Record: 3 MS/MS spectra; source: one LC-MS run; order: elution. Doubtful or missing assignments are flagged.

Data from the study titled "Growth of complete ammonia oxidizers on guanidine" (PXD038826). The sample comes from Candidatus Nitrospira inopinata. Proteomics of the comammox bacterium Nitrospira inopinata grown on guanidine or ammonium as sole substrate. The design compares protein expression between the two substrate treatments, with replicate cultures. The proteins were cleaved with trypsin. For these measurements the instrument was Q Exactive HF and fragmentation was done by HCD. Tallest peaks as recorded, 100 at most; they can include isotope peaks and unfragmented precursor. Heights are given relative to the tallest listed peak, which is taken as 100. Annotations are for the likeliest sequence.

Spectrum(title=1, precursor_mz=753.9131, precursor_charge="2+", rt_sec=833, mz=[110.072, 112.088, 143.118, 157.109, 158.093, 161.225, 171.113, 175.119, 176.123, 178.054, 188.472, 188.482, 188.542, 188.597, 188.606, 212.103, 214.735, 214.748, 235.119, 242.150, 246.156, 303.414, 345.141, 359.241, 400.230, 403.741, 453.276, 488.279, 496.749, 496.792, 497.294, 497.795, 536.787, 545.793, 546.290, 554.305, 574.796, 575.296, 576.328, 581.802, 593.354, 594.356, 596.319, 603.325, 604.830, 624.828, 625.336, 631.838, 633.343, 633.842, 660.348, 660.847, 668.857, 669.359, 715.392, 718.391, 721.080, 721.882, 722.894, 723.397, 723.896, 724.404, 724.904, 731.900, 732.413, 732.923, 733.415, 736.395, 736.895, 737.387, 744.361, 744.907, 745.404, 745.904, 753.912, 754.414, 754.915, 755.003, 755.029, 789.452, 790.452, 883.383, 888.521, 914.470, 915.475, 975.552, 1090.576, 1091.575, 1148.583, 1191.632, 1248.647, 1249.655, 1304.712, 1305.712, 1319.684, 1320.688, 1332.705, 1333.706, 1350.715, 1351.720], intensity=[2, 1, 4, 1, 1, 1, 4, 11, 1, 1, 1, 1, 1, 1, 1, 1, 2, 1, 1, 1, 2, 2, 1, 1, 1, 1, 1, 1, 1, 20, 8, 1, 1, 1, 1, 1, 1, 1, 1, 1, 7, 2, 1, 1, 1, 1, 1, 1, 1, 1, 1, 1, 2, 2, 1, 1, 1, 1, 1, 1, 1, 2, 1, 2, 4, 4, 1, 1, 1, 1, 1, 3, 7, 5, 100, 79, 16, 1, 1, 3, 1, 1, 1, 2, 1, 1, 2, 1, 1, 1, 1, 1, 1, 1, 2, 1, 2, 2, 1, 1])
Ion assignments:
175.119  y(1) +R
246.156  y(2) +A
359.241  y(3) +I
593.354  y(5) +PH
403.741  y(7)²⁺ +GR
453.276  y(8)²⁺ +V
496.792  y(9)²⁺ +S
554.305  y(10)²⁺ +D
604.830  y(11)²⁺ +T
633.343  y(12)²⁺ +G
668.857  y(13)²⁺ +A
718.391  y(14)²⁺ +V
171.113  b(2) +AV
242.150  b(3) +A
914.470  b(10)
1148.583  b(12) +PH
574.796  b(12)²⁺
1332.705  b(14) +IA
157.109  y(1)-H2O
158.093  y(1)-NH3
576.328  y(5)-NH3
789.452  y(7)-NH3
888.521  y(8)-NH3
975.552  y(9)-NH3
488.279  y(9)-NH3²⁺
1090.576  y(10)-NH3
545.793  y(10)-NH3²⁺
1191.632  y(11)-NH3
596.319  y(11)-NH3²⁺
1248.647  y(12)-NH3
624.828  y(12)-NH3²⁺
1319.684  y(13)-NH3
660.348  y(13)-NH3²⁺
143.118  a(2)
1304.712  a(14)
744.907  prec-H2O²⁺
745.404  prec-NH3²⁺
753.912  prec²⁺
235.119  internal PH
345.141  internal AGTD
400.230  internal SVGR
110.072  H immonium
112.088  R-NH3 immonium
176.123  y(1) isotope
497.294  y(9)²⁺ isotope
497.795  y(9)²⁺ 2nd isotope
546.290  y(10)-NH3²⁺ isotope
575.296  b(12)²⁺ isotope
594.356  y(5) isotope
633.842  y(12)²⁺ isotope
660.847  y(13)-NH3²⁺ isotope
669.359  y(13)²⁺ isotope
745.904  prec-NH3²⁺ isotope
754.414  prec²⁺ isotope
754.915  prec²⁺ 2nd isotope
790.452  y(7)-NH3 isotope
915.475  b(10) isotope
1091.575  y(10)-NH3 isotope
1249.655  y(12)-NH3 isotope
1305.712  a(14) isotope
1320.688  y(13)-NH3 isotope
1333.706  b(14) isotope
Suggested sequence: AVAGTDSVGRPHIAR
How sure: almost certain, 99%
Theoretical neutral mass: 1505.8063 Da
Bonds covered: 12 of 14
Organism: Candidatus Nitrospira

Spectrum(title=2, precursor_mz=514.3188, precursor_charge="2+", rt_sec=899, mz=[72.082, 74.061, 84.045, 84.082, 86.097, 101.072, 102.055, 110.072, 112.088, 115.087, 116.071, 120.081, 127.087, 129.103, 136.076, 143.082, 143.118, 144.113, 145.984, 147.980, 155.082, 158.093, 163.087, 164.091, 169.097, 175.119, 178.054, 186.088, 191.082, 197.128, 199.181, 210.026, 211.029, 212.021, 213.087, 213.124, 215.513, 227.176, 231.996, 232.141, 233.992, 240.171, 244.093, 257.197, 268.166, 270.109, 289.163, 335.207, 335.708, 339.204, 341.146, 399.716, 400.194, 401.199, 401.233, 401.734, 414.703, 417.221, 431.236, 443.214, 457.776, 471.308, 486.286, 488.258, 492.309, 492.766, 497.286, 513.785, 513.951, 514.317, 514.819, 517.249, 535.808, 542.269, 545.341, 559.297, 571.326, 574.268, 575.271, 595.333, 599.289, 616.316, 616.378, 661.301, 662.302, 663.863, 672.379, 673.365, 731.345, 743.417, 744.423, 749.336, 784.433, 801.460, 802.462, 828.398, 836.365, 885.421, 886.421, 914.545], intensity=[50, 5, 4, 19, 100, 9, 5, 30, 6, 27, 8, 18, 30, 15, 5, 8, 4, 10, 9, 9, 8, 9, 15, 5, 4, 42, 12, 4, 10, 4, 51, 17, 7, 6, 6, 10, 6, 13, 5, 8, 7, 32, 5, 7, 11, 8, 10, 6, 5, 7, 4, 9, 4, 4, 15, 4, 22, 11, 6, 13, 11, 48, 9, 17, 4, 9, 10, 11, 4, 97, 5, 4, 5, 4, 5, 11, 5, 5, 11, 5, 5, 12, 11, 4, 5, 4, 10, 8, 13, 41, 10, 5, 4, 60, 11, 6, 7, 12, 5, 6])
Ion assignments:
545.341  y(4)
616.378  y(5) +A
801.460  y(7) +GQ
401.233  y(7)²⁺
914.545  y(8) +I
457.776  y(8)²⁺
227.176  b(2) +LI
129.103  y(1)-H2O
784.433  y(7)-NH3
199.181  a(2)
514.317  prec²⁺
84.045  E-H2O immonium
84.082  K-NH3 immonium
86.097  L/I immonium
101.072  Q immonium
102.055  E immonium
112.088  R-NH3 immonium
401.734  y(7)²⁺ isotope
514.819  prec²⁺ isotope
802.462  y(7) isotope
Suggested sequence: LIGQALREK
How sure: less likely, 35%

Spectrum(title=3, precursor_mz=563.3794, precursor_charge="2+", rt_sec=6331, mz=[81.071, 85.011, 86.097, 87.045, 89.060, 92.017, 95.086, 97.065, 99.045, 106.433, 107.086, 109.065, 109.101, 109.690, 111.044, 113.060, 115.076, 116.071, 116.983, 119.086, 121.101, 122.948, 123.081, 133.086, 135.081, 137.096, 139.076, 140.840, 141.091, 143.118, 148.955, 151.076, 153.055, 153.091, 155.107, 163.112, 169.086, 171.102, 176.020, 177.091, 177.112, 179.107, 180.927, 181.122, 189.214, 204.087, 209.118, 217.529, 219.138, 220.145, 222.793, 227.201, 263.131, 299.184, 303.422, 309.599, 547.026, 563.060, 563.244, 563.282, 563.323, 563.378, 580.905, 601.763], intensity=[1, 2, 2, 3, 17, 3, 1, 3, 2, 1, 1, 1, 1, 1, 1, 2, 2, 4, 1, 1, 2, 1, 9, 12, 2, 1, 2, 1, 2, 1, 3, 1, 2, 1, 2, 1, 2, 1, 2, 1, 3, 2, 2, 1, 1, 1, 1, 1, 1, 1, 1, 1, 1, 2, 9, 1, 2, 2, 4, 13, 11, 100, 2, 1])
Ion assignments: none made
Suggested sequence: none found